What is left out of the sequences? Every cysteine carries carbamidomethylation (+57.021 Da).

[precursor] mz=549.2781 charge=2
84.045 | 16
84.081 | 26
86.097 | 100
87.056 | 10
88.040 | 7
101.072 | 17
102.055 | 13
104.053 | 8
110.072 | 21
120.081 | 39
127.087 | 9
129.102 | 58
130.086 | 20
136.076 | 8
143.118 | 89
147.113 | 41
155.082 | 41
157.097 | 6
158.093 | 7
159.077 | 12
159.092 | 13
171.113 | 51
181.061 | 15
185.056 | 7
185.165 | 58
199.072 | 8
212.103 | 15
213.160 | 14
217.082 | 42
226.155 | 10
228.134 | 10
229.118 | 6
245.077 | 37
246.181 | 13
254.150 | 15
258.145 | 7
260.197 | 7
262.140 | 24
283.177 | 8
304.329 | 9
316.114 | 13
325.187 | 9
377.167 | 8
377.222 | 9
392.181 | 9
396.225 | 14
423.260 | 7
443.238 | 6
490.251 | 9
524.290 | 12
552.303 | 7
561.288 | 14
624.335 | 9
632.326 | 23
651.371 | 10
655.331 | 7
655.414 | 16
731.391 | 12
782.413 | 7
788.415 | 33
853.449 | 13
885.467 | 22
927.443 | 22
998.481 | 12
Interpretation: VAGTNMFMVK 99%
Modified residues: none | Chemical formula: C48H80N12O13S2 | Calculated mass: 1096.5409 Da | Error: +0.7 ppm | Share of listed intensity explained: 35% | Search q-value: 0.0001 | Measured neutral mass: 1096.542 Da
Peak labels:
84.081  imm(K-NH3)
87.056  imm(N)
104.053  imm(M)
120.081  imm(F)
129.102  y1-H2O
130.086  y1-NH3
143.118  a2
147.113  y1
171.113  b2
228.134  b3
246.181  y2
377.222  y3
524.290  y4
655.331  y5
927.443  y8
998.481  y9
Probably mixed in: DEAMVEYLK [z=2] - b2 245.077, y2 260.197, b3 316.114, y3 423.260, y4 552.303, y5 651.371, y6 782.413, y7 853.449

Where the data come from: The peptides come from proteins digested with trypsin. MS/MS acquired on Q Exactive.